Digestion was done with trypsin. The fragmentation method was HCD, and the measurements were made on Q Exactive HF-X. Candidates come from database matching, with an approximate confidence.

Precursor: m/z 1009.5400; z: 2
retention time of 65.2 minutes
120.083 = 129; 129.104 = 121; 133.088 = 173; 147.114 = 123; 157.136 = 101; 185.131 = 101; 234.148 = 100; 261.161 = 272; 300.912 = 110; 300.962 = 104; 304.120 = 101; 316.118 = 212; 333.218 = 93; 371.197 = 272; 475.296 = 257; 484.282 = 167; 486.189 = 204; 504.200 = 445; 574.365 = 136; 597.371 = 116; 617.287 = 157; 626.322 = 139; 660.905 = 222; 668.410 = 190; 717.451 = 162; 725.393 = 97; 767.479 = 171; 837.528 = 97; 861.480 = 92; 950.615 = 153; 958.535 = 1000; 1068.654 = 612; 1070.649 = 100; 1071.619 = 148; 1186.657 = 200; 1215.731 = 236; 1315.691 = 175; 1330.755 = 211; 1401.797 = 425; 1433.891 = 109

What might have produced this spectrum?
TSDEAIADFPGNLLVTLGGK (confidence 99%)

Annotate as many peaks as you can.
y1 147.114; y3 261.161; y5 475.296; y6 574.365; y11 1068.654; y12 1215.731; y13 1330.755; y14 1401.797; b3 304.120; b5 504.200; b6 617.287; y1-H2O 129.104; b5-H2O 486.189; int AI-CO 157.136; int AI 185.131; int DEA 316.118; int AIAD 371.197; imm. F 120.083

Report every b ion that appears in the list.
b3, b5 and b6.